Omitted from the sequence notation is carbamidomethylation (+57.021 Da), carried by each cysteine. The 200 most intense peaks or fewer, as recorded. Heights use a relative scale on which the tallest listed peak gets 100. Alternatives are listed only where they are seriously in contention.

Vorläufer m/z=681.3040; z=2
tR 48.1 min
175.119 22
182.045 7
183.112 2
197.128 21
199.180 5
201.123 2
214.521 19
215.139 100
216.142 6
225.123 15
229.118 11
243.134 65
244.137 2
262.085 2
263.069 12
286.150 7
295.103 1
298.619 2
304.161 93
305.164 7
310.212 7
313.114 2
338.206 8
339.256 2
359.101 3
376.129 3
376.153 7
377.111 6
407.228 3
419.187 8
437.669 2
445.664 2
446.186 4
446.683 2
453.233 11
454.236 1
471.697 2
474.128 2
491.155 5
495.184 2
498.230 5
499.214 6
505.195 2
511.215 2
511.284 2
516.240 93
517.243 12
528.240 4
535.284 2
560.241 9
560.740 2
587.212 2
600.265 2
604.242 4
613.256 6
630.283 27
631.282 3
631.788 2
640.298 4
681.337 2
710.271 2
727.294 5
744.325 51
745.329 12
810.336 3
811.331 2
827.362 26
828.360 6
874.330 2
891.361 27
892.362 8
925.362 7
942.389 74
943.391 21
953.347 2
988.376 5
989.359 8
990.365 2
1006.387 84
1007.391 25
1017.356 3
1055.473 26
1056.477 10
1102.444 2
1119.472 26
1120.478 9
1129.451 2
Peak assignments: y1 at 175.119 | y2 at 304.161 | y3 at 419.187 | y4 at 516.240 | y5 at 630.283 | y6 at 744.325 | y7 at 891.361 | y7++ at 446.186 | y8 at 1006.387 | y9 at 1119.472 | y9++ at 560.241 | b2 at 243.134 | y2-H2O at 286.150 | y4-H2O at 498.230 | y4-NH3 at 499.214 | y5-NH3 at 613.256 | y6-NH3 at 727.294 | y7-CH4SO at 827.362 | y7-NH3 at 874.330 | y7-NH3++ at 437.669 | y8-CH4SO at 942.389 | y8-H2O at 988.376 | y8-NH3 at 989.359 | y8-NH3++ at 495.184 | y9-CH4SO at 1055.473 | y9-NH3 at 1102.444 | y9-CH4SO++ at 528.240 | b2-H2O at 225.123 | b3-H2O at 338.206 | b4-H2O at 453.233 | b5-H2O at 600.265 | a2 at 215.139 | internal ID-CO at 201.123 | internal ID at 229.118 | internal M(ox)N at 262.085 | internal DM(ox) at 263.069 | internal M(ox)NN at 376.129 | internal IDM(ox) at 376.153 | internal DM(ox)N at 377.111 | internal DM(ox)NN at 491.155 | a2 isotope at 216.142 | b2 isotope at 244.137 | y2 isotope at 305.164 | b4-H2O isotope at 454.236 | y4 isotope at 517.243 | y9++ isotope at 560.740 | y5 isotope at 631.282 | y6 isotope at 745.329 | y7-CH4SO isotope at 828.360 | y7 isotope at 892.362 | y8-CH4SO isotope at 943.391 | y8-NH3 isotope at 990.365 | y8 isotope at 1007.391 | y9-CH4SO isotope at 1056.477 | y9 isotope at 1120.478
Possible identities:
#1 ELIDM(ox)NNPDER - 0.99
Chemical formula: C54H88N16O23S
Theoretical neutral mass: 1360.5929 Da
Precursor error: +0.4 ppm
Intensity explained: 89%
Bond coverage: 9 of 10

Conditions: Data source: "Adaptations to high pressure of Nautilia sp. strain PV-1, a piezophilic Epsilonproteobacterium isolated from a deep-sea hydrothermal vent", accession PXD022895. The sample comes from Nautilia sp. PV-1. Sample details: strain: PV-1; material: cells; genome: NZ_CP026530. Digest: trypsin. Measured on Q Exactive HF.